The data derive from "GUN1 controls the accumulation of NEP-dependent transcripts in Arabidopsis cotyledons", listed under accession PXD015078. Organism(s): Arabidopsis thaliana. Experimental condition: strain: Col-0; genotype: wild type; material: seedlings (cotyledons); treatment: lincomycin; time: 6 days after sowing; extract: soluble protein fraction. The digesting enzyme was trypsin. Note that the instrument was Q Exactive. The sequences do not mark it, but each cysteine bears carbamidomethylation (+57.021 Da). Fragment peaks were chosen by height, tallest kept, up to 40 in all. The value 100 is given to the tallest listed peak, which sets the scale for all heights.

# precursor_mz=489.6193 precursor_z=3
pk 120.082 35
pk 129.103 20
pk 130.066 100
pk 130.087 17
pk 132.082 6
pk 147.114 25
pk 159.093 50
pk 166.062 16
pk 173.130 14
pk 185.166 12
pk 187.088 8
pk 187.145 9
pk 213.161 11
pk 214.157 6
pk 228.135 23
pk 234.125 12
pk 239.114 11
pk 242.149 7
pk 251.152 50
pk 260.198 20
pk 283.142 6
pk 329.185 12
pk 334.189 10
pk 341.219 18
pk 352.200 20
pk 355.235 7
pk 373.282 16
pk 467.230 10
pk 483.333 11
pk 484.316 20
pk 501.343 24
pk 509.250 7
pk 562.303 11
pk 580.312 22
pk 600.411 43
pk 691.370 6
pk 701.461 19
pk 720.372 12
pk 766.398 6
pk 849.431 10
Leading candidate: IHTIDWTVQLLK, 99%
Modifications: none | Matched intensity: 67% | Bonds covered: 9 of 11 | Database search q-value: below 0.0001 | Order taken from the database: I1-H2, I4-D5
Identified fragments: y1 147.114; y2 260.198; y3 373.282; y3 2+ 187.145; y4 501.343; y5 600.411; y6 701.461; b2 251.152; b3 352.200; b5 580.312; b6 766.398; y1-H2O 129.103; y1-NH3 130.087; y4-H2O 483.333; y4-NH3 484.316; b3-H2O 334.189; b5-H2O 562.303; b7-H2O 849.431; internal QL-CO 214.157; internal VQ 228.135; internal HT 239.114; internal QL 242.149; internal TVQ 329.185; internal VQL 341.219; internal QLL 355.235; internal HTID 467.230; imm. W 159.093